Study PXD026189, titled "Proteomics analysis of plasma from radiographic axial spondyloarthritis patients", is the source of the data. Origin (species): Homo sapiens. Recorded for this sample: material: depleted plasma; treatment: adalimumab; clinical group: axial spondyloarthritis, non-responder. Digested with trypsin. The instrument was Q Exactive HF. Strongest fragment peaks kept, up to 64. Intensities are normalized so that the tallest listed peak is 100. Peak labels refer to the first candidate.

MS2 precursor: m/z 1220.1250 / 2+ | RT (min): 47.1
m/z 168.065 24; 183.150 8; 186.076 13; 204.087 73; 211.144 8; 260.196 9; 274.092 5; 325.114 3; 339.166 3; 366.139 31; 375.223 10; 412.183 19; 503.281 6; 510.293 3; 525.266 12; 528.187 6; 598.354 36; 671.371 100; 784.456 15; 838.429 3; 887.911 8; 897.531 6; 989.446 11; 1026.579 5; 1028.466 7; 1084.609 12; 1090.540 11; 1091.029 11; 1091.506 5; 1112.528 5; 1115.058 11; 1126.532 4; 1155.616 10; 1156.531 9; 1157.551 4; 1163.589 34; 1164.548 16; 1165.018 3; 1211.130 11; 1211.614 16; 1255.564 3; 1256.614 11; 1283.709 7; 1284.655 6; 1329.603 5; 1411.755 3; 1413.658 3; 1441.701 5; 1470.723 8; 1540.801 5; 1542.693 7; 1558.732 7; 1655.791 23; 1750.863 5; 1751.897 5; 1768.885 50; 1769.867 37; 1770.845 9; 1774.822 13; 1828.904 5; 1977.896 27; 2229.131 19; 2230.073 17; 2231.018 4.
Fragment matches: a2 (183.150); b2 (211.144); y2 (260.196); y3 (375.223); int(PAQD) (412.183); y4 (503.281); b5 (510.293); int(PAQDI) (525.266); y6 (671.371); y7 (784.456); y8 (897.531); y9 (1026.579); b9 (1028.466); b19++ (1090.540); y19++ (1115.058); y10 (1155.616); b10 (1156.531); y20++ (1163.589); precursor-H2O++ (1211.130); precursor-NH3++ (1211.614); y11 (1283.709); y12 (1411.755); b12 (1413.658); y13 (1540.801); b13 (1542.693); b14 (1655.791); b15-H2O (1750.863); b15 (1768.885); y15 (1828.904); y19 (2229.131)
Match: LPPTTTC[Carbamidomethyl]QQ[Deamidated]QKEELLPAQDIK
ID confidence: high, 85%
Alternatives: LPPTTTC[Carbamidomethyl]Q[Deamidated]QQKEELLPAQDIK (very low, 10%)
Same sequence; the site is what is uncertain.
Modified residues: carbamidomethylation on C7 and deamidation on Q9 | Theoretical neutral mass: 2438.2363 Da | Precursor mass error: -0.3 ppm | Matched intensity: 50% | Protein's organism: Homo sapiens | Order not shown by the fragments: P3-T5, C7-Q8, P16-A17, I20-K21